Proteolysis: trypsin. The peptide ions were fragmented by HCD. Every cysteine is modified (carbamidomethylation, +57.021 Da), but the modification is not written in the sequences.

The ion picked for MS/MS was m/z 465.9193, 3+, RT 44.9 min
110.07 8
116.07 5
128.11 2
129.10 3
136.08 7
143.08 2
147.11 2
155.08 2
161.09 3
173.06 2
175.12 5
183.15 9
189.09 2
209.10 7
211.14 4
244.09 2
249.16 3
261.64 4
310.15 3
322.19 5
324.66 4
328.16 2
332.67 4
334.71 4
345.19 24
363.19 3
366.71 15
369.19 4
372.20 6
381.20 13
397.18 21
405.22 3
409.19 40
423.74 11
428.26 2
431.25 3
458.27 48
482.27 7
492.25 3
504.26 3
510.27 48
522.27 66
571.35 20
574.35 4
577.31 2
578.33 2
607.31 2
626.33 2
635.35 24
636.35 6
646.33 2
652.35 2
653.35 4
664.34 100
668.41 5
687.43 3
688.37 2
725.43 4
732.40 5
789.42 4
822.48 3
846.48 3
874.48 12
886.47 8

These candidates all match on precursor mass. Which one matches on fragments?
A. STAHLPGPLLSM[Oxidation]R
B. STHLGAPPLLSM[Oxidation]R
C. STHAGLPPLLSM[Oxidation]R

Choice A, STAHLPGPLLSM[Oxidation]R. b and y ions matched to peaks: 17 for A, 12 for B and 13 for C.

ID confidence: confident
Annotated peaks: H immonium at 110.07 | internal-PG at 155.08 | a2 at 161.09 | y1 at 175.12 | internal-LP-CO at 183.15 | b2 at 189.09 | internal-AH at 209.10 | internal-LP at 211.14 | y4(2+) at 261.64 | internal-TAH at 310.15 | internal-AHL at 322.19 | b7(2+) at 332.67 | y6-CH4SO(2+) at 334.71 | y3-CH4SO at 345.19 | y6(2+) at 366.71 | a4 at 369.19 | b8-H2O(2+) at 372.20 | b8(2+) at 381.20 | b4 at 397.18 | internal-HLPG at 405.22 | y3 at 409.19 | y4-CH4SO at 458.27 | a5 at 482.27 | b5-H2O at 492.25 | y4-H2O at 504.26 | b5 at 510.27 | y4 at 522.27 | y5-CH4SO at 571.35 | b6 at 607.31 | y5 at 635.35 | a7 at 636.35 | b7-H2O at 646.33 | b7 at 664.34 | y6-CH4SO at 668.41 | y7-CH4SO at 725.43 | y6 at 732.40 | y7 at 789.42 | y8-CH4SO at 822.48 | a9 at 846.48 | b9 at 874.48 | y8 at 886.47